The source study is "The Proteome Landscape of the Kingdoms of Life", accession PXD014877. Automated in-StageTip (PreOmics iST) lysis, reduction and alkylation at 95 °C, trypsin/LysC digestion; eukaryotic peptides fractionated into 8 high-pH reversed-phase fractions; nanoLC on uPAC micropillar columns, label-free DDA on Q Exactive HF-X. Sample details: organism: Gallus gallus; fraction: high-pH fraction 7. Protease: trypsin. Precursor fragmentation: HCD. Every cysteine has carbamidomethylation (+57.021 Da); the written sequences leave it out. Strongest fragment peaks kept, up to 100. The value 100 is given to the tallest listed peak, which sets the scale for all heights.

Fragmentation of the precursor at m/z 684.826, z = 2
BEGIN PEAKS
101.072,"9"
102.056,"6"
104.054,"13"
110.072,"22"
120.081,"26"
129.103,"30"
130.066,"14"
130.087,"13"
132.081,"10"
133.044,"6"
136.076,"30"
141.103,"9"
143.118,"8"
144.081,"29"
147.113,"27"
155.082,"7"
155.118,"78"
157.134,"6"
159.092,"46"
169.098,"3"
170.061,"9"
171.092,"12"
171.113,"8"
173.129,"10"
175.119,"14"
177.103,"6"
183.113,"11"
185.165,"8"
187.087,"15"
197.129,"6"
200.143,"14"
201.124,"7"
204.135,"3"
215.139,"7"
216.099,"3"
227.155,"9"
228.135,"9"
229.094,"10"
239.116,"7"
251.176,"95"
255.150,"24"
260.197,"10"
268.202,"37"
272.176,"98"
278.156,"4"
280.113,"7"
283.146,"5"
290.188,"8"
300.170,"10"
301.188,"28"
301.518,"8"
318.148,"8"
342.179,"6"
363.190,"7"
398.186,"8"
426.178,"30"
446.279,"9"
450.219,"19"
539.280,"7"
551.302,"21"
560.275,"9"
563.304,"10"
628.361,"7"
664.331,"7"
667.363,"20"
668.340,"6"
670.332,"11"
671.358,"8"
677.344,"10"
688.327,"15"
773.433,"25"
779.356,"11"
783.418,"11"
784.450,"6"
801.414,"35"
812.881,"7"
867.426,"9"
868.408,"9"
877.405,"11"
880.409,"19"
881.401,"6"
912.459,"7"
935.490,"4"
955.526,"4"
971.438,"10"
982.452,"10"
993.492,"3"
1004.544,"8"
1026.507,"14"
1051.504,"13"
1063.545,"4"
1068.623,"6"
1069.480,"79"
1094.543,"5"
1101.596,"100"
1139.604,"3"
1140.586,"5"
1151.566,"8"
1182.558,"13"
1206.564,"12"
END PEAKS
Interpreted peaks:
272.18  a2
1069.48  y9
159.09  W immonium
129.10  y1-H2O
147.11  y1
450.22  y4
130.09  y1-NH3
1182.56  y10
300.17  b2
677.34  y6
982.45  y8
563.30  y5
867.43  y7
363.19  y3
Sequence: WISDW[Trp->Kynurenin]NLSTDK (confidence 0.90)
Mods: oxidation to kynurenine on W5
Formula: C61H89N15O21
Calculated mass: 1367.6357 Da
Cleavages seen: 9 of 10
Organism: Gallus gallus
Stretches of unproven order: T9-D10